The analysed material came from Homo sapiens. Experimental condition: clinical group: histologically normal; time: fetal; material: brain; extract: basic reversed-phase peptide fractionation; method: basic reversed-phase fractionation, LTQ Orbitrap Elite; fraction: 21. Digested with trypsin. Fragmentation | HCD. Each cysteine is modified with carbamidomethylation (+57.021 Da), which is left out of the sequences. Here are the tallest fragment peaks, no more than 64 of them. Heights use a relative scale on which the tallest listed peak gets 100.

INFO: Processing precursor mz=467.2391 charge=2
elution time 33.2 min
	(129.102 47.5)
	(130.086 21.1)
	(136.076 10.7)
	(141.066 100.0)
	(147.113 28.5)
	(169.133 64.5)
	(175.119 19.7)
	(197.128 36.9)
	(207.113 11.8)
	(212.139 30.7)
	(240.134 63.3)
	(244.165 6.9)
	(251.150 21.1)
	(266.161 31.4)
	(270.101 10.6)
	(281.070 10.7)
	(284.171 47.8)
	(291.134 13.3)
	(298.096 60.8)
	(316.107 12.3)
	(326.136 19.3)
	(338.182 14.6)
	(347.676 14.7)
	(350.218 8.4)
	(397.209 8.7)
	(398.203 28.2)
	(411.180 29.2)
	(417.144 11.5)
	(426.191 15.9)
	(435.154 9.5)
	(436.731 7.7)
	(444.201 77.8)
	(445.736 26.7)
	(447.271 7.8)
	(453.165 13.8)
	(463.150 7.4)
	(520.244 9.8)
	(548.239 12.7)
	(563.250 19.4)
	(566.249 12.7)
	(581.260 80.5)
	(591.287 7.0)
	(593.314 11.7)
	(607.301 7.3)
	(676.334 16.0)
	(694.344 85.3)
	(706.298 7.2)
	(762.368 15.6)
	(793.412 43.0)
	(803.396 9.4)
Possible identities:
1. [+43.0058]-PVIHCHK	confident, 99%
Theoretical neutral mass: 932.4651 Da; Protein: Actin-binding LIM protein 1 (ABLIM1, O14639); Observed mass: 932.464 Da
Annotated peaks: y(1)-H2O+ 129.102, y(1)-NH3+ 130.086, b(1)+ 141.066, y(1)+ 147.113, a(2)+ 212.139, b(2)+ 240.134, internal IH 251.150, y(2)-H2O+ 266.161, internal HC-CO 270.101, y(2)+ 284.171, y(4)++ 291.134, internal HC 298.096, y(5)++ 347.676, internal VIH 350.218, y(6)++ 397.209, internal IHC 411.180, y(3)-H2O+ 426.191, internal HCH 435.154, y(3)+ 444.201, internal IHCH 548.239, y(4)-H2O+ 563.250, y(4)+ 581.260, y(5)+ 694.344, y(6)+ 793.412